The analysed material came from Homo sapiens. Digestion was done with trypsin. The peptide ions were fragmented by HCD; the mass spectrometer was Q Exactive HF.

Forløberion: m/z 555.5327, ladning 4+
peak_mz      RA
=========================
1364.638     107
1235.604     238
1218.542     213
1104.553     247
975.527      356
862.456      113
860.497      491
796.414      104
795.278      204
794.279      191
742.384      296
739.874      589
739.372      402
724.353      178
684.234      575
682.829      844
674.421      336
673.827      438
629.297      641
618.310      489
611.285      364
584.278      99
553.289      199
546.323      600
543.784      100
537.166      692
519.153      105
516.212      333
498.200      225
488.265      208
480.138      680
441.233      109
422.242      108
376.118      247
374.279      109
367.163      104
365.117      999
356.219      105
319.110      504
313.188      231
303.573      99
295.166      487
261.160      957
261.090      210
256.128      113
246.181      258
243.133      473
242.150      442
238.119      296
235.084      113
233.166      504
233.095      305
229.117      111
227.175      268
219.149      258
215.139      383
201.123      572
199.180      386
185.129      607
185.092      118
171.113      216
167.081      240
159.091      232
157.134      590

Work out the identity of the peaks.
159.091 -> imm. W | 238.119 -> internal GPT-H2O | 246.181 -> y2 | 256.128 -> internal GPT | 356.219 -> internal ELL | 374.279 -> y3 | 376.118 -> internal MED | 422.242 -> y7-NH3^2 | 441.233 -> internal PTEL | 488.265 -> y8^2 | 498.200 -> b5-H2O | 516.212 -> b5 | 543.784 -> y9-H2O^2 | 546.323 -> y5 | 611.285 -> b6-H2O | 618.310 -> y10^2 | 629.297 -> b6 | 673.827 -> y11-H2O^2 | 674.421 -> y6 | 682.829 -> y11^2 | 739.372 -> y12^2 | 739.874 -> y12^2 13C | 742.384 -> b7 | 860.497 -> y7 | 975.527 -> y8 | 1104.553 -> y9 | 1235.604 -> y10 | 1364.638 -> y11

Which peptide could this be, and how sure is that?
MGPTELLIEMEDWKGDKVK
Chance of being right: 99%

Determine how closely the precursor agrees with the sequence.
Calc. m/z 555.5326, error +0.1 ppm.

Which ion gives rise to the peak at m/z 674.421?
m/z 674.421 is labelled y6, which refers to the last 6 residues (KGDKVK), charge 1+.

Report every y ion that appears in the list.
y2, y3, y5, y6, y7, y8, y9, y10, y11 and y12.

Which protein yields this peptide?
Fibrinogen beta chain (FGB, P02675), residues 335 to 353.